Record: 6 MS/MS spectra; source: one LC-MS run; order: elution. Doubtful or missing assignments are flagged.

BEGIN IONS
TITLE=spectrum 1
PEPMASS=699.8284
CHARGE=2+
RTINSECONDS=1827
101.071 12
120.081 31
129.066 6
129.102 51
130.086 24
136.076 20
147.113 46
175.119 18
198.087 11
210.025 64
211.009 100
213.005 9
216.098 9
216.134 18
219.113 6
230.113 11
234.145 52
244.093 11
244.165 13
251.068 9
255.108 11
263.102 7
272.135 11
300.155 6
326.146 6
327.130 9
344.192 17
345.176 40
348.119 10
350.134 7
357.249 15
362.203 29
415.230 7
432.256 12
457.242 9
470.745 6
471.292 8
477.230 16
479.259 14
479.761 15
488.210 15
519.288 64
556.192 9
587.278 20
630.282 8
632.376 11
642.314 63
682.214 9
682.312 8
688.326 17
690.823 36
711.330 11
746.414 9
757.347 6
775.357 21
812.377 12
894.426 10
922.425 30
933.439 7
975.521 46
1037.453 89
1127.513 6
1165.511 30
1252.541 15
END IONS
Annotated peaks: {"y1 +K": 147.11, "y2 +S": 234.15, "y3 +Q": 362.20, "y4 +D": 477.23, "y6 +SF": 711.33, "y7 +T": 812.38, "y10 +SEV": 1127.51, "y11++ +R": 642.31, "b2 +DR": 272.14, "b4 +SE": 488.21, "b5 +V": 587.28, "b6 +T": 688.33, "b7 +S": 775.36, "b8 +F": 922.43, "b9 +D": 1037.45, "b10 +Q": 1165.51, "b11 +S": 1252.54, "y1-H2O": 129.10, "y1-NH3": 130.09, "y2-H2O": 216.13, "y3-H2O": 344.19, "y3-NH3": 345.18, "y8-NH3": 894.43, "b2-NH3": 255.11, "b7-H2O": 757.35, "precursor-H2O++": 690.82, "internal-QS-H2O": 198.09, "internal-QS": 216.10, "internal-DQ": 244.09, "internal-FD": 263.10, "internal-SFD": 350.13, "imm(Q)": 101.07, "imm(F)": 120.08}
Ranked matches:
  DRSEVTSFDQSK [secure]
Molecular formula: C57H91N17O24
Intensity explained: 59%
Residues whose order the peaks leave open: S3-E4

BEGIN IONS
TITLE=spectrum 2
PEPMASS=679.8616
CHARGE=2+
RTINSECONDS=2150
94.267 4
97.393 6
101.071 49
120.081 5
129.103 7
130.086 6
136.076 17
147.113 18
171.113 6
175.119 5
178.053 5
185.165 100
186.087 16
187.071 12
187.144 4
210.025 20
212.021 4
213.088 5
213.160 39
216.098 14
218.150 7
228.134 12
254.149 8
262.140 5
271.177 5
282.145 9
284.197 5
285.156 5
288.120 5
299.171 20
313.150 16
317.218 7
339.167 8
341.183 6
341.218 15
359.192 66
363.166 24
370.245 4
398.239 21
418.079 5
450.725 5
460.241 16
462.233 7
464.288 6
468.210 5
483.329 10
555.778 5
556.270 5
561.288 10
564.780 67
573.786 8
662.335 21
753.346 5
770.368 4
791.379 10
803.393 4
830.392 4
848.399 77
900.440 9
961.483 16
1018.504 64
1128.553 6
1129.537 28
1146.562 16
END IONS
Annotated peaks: {"y1 +K": 147.11, "y2 +D": 262.14, "y3 +P": 359.19, "y4 +T": 460.24, "y5 +T": 561.29, "y6 +T": 662.34, "y7 +E": 791.38, "y8 +G": 848.40, "y9 +I": 961.48, "y10 +G": 1018.50, "y11 +Q": 1146.56, "y11++": 573.79, "b2 +LV": 213.16, "b3 +Q": 341.22, "b4 +G": 398.24, "y1-H2O": 129.10, "y1-NH3": 130.09, "y3-H2O": 341.18, "y8-H2O": 830.39, "y11-H2O": 1128.55, "y11-NH3": 1129.54, "y11-H2O++": 564.78, "a2": 185.17, "a4": 370.25, "internal-GI": 171.11, "internal-QG": 186.09, "internal-GE": 187.07, "internal-PD": 213.09, "internal-VQ": 228.13, "internal-VQG": 285.16, "internal-GET": 288.12, "internal-QGI": 299.17, "imm(Q)": 101.07}
Ranked matches:
  LVQGIGETTTPDK [secure]
Molecular formula: C58H99N15O22
Intensity explained: 76%
Residues whose order the peaks leave open: L1-V2

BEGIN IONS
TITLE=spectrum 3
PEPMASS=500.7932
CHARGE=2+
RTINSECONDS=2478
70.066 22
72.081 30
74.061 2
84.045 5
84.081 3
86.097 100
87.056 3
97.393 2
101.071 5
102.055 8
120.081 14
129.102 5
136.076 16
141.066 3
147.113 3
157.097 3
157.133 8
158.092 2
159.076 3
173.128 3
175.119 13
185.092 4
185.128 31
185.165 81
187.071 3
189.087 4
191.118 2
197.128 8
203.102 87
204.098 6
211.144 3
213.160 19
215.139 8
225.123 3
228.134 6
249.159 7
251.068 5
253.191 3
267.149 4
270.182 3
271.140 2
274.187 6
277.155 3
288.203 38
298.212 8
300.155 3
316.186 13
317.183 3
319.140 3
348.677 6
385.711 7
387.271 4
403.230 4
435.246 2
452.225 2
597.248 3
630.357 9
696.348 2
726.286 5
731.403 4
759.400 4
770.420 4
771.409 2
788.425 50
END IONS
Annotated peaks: {"y1 +R": 175.12, "y2 +L": 288.20, "y3 +D": 403.23, "y5 +QV": 630.36, "y6 +T": 731.40, "y7 +G": 788.43, "b2 +LV": 213.16, "b3 +G": 270.18, "y1-NH3": 158.09, "y7-H2O": 770.42, "y7-H2O++": 385.71, "y8-H2O++": 435.25, "a2": 185.17, "internal-VG-CO": 129.10, "internal-GT-H2O": 141.07, "internal-VG": 157.10, "internal-GT": 159.08, "internal-QV": 228.13, "imm(V)": 72.08, "imm(T)": 74.06, "imm(Q-NH3)": 84.05, "imm(L/I)": 86.10, "imm(Q)": 101.07}
Ranked matches:
  LVGTQVDLR [secure]
Molecular formula: C43H77N13O14
Intensity explained: 55%
Residues whose order the peaks leave open: L1-V2, Q5-V6

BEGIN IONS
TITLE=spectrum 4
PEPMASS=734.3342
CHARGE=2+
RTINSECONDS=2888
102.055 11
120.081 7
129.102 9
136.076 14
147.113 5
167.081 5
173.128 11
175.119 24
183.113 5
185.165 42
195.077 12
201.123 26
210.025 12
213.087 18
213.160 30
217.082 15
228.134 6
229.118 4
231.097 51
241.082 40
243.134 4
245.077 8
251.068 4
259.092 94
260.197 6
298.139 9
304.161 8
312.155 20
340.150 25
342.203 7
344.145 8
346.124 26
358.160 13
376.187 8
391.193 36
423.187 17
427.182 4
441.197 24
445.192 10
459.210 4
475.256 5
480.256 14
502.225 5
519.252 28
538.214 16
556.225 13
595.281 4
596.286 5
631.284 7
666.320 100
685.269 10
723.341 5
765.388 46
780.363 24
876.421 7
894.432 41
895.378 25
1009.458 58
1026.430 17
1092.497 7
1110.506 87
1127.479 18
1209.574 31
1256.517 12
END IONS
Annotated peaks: {"y1 +R": 175.12, "y2 +E": 304.16, "y3 +S": 391.19, "y4 +Q": 519.25, "y5 +F": 666.32, "y6 +V": 765.39, "y7 +E": 894.43, "y8 +D": 1009.46, "y9 +T": 1110.51, "y10 +V": 1209.57, "b2 +EE": 259.09, "b3 +V": 358.16, "b4 +T": 459.21, "y4-NH3": 502.23, "y7-H2O": 876.42, "y9-H2O": 1092.50, "y10-H2O++": 596.29, "b2-H2O": 241.08, "b3-H2O": 340.15, "b4-H2O": 441.20, "b5-H2O": 556.23, "b6-H2O": 685.27, "a1": 102.06, "a2": 231.10, "internal-VT-CO": 173.13, "internal-VT-H2O": 183.11, "internal-VT": 201.12, "internal-TD": 217.08, "internal-EV": 229.12, "internal-DE": 245.08, "internal-DEV": 344.15, "internal-TDE": 346.12, "internal-EVF": 376.19, "internal-EVTD": 445.19, "imm(F)": 120.08}
Ranked matches:
  EEVTDEVFQSER [secure]
Molecular formula: C61H94N16O26
Intensity explained: 71%
Residues whose order the peaks leave open: none

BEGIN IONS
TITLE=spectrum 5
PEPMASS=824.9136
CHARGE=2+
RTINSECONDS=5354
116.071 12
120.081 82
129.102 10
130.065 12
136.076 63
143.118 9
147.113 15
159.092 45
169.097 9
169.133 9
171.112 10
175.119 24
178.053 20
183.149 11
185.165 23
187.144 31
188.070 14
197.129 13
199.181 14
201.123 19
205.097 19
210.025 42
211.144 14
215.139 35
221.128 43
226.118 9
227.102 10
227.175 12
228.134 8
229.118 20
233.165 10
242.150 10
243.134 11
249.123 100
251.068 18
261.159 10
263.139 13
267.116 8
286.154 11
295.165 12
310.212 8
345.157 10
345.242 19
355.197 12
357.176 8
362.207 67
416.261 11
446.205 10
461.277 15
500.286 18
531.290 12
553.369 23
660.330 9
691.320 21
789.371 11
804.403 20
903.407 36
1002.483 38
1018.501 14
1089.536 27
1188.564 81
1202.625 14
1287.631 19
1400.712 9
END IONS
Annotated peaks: {"y1 +R": 175.12, "y7": 691.32, "y8 +L": 804.40, "y10 +DV": 1018.50, "y11 +A": 1089.54, "y12 +I": 1202.63, "b2 +TL": 215.14, "b4 +AC(+57.02)": 446.21, "b13": 1287.63, "y2-H2O": 286.15, "b2-H2O": 197.13, "a2": 187.14}
Ranked matches:
  TLAC(+57.02)IADVLGAMAGER selected as M+1 [probable]
Molecular formula: C68H118N20O23S2
Intensity explained: 17%
Residues whose order the peaks leave open: T1-L2, A3-C4, D7-V8, G10-A13, G14-E15
Apparently also in the isolation window: TFLVWVNEEDQLR, charge 2, m/z 824.92; its peaks: b2 249.12, b3 362.21, y3 416.26, b4 461.28, y4 531.29, y5 660.33, y6 789.37, y8 1002.48, y9 1188.56, y11 1400.71

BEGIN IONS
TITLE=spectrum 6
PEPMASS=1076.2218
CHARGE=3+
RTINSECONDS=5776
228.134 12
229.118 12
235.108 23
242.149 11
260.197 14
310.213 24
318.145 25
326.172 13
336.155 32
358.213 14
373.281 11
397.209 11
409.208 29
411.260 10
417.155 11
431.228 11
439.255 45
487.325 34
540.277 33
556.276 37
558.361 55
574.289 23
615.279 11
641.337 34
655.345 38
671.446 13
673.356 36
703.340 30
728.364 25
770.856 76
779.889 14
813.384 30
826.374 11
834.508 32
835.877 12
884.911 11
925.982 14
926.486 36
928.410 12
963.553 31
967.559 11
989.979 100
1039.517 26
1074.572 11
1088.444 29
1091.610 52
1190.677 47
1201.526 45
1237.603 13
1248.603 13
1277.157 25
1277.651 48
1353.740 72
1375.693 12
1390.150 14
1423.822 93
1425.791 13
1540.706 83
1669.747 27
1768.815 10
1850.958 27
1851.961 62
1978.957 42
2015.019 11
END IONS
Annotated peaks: {"y2 +LK": 260.20, "y3 +L": 373.28, "y4 +N": 487.33, "y5 +A": 558.36, "y6 +I": 671.45, "y7 +Y": 834.51, "y8 +E": 963.55, "y9 +Q": 1091.61, "y10 +V": 1190.68, "y11 +Y": 1353.74, "y16": 1850.96, "y16++": 925.98, "y23++": 1277.16, "b6": 673.36, "b13": 1375.69, "b6-H2O": 655.35, "internal-PLF": 358.21, "internal-PAGSVQ": 540.28, "y16++ M+1": 926.49, "y23++ M+1": 1277.65, "y16 M+1": 1851.96}
Ranked matches:
  VSEPLFPAGSVQYPSNQAYVQEYIANLLK selected as M+1 [favoured]
  VSEPLFPAGSVQYPSN(+0.98)QAYVQEYIANLLK [outside chance]

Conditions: Sample organism: Porites lobata. Reciprocal transplant experiment with lobe coral colonies from a polluted nearshore site and a less polluted offshore site, testing whether the populations are locally adapted. Fragments of three colonies per population were back- or cross-transplanted for 30 days (4 origin-by-site treatments) and the coral host proteome was compared. Recorded for this sample: material: coral fragment; extract: host S9 post-mitochondrial protein fraction, tryptic digest. The sample was digested using trypsin. Acquisition: HCD on Q Exactive.